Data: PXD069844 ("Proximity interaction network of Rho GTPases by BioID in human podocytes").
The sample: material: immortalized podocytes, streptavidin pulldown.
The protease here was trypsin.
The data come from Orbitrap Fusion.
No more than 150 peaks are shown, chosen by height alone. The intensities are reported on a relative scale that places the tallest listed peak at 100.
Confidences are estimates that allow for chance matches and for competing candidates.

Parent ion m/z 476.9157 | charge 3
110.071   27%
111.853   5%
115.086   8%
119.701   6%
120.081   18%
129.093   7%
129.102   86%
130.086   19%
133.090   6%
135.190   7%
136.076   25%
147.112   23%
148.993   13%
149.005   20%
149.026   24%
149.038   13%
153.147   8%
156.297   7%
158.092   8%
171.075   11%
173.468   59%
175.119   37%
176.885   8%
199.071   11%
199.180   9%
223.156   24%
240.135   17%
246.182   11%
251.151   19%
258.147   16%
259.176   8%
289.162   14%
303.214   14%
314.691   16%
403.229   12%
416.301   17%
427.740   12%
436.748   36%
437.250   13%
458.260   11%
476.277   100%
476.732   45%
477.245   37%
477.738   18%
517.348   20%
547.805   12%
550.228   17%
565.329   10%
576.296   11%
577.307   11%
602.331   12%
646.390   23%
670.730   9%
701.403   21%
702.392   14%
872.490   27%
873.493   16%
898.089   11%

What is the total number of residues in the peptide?
It contains 12 residues.

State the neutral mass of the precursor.
The expression (m/z − 1.00728) × 3 evaluates to 1427.725 Da.

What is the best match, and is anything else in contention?
- [-17.0265]-QSTEKPEETLKR - confident, 99%

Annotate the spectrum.
y1-NH3 = 158.092, a2 = 171.075, y1 = 175.119, b2 = 199.071, y4^2+ = 259.176, y2 = 303.214, y5-H2O^2+ = 314.691, y3 = 416.301, y7-H2O^2+ = 427.740, y7^2+ = 436.748, y7^2+ isotope = 437.250, y4 = 517.348, y5 = 646.390, y7 = 872.490, y7 isotope = 873.493

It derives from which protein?
A-kinase anchor protein 12 (AKAP12, Q02952), residues 234 to 245.

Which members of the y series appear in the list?
y1, y2, y3, y4, y5 and y7.

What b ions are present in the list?
b2.